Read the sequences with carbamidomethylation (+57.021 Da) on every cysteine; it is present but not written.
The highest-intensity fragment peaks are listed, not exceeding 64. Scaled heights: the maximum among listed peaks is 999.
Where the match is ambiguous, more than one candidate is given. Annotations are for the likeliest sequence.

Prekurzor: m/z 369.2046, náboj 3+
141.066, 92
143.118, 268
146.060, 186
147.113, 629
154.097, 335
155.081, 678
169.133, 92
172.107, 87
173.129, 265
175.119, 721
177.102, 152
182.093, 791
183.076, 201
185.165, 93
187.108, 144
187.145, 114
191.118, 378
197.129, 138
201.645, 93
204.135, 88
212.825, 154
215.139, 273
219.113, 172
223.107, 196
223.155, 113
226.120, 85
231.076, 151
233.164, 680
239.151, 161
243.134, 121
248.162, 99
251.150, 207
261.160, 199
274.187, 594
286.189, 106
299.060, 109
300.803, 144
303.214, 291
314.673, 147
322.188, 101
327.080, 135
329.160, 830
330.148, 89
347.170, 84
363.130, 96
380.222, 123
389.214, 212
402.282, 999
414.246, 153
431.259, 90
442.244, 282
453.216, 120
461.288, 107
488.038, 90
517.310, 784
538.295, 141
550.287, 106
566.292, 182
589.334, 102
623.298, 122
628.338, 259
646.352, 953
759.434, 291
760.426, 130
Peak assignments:
  147.11 y1
  172.11 a2
  182.09 b2-H2O
  183.08 b2-NH3
  191.12 int. AF-CO
  201.65 y3++
  215.14 int. LE-CO
  219.11 int. AF
  233.16 int. FL-CO
  243.13 int. LE
  261.16 int. FL
  286.19 y2-NH3
  303.21 y2
  314.67 y5-H2O++
  329.16 b3-H2O
  330.15 b3-NH3
  347.17 b3
  380.22 y6++
  402.28 y3
  442.24 b4-H2O
  517.31 y4
  628.34 y5-H2O
  646.35 y5
  759.43 y6
Call: QAFLEDVRK (high, 99%)
Modified residues: none; Monoisotopic mass: 1104.5928 Da; Error: -0.7 ppm; Matched intensity: 55%; Bonds covered: 6 of 8; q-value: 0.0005; Residues whose order the peaks leave open: Q1-F3

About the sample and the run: Taxon: Rattus norvegicus. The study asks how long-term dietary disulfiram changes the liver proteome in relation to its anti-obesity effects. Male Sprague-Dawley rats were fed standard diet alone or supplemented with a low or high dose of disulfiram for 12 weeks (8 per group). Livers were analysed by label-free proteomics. Protease used: trypsin. For these measurements the instrument was Q Exactive and fragmentation was done by HCD.